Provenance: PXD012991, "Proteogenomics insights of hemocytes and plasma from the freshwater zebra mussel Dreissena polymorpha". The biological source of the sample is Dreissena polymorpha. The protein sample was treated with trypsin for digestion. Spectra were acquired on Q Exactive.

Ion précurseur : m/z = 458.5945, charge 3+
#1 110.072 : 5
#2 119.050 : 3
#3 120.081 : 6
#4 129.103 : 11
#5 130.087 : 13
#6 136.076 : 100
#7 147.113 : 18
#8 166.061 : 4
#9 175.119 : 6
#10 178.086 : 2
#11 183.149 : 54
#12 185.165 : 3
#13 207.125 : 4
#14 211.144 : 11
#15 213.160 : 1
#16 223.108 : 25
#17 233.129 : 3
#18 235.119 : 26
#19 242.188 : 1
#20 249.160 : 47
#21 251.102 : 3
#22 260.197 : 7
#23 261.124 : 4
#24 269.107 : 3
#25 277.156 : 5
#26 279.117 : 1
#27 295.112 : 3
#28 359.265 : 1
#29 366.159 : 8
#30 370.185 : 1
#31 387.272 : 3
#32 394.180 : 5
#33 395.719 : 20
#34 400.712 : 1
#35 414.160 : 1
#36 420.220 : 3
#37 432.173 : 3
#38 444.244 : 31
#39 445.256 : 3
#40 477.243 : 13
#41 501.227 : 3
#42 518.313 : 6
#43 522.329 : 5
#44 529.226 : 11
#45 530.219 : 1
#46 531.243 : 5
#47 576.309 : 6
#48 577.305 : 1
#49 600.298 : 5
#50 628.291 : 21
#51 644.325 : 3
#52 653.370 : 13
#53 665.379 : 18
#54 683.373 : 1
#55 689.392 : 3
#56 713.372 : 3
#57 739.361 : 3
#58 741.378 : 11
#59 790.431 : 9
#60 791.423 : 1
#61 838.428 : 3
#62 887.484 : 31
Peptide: IYPLPHMYVIK, probability 99%
Formula: C68H104N14O14S
Calculated monoisotopic mass: 1372.7577 Da
Error: +2.9 ppm
Matched intensity: 80%
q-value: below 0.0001
Protein's organism: Dreissena polymorpha
Order not shown by the fragments: I1-Y2, P3-L4
Peak annotations:
147.113,y1
260.197,y2
359.265,y3
522.329,y4
653.370,y5
790.431,y6
395.719,y6(2+)
887.484,y7
444.244,y7(2+)
277.156,b2
129.103,y1-18
130.087,y1-17
242.188,y2-18
249.160,a2
183.149,int. PL-28
185.165,int. VI-28
207.125,int. PH-28
211.144,int. PL
213.160,int. VI
233.129,int. YP-28
235.119,int. PH
261.124,int. YP
269.107,int. HM
295.112,int. MY
366.159,int. PHM
394.180,int. MYV
432.173,int. HMY
445.256,int. PLPH
529.226,int. PHMY
531.243,int. HMYV
628.291,int. PHMYV
739.361,int. PLPHMY
741.378,int. PHMYVI
110.072,immonium H
136.076,immonium Y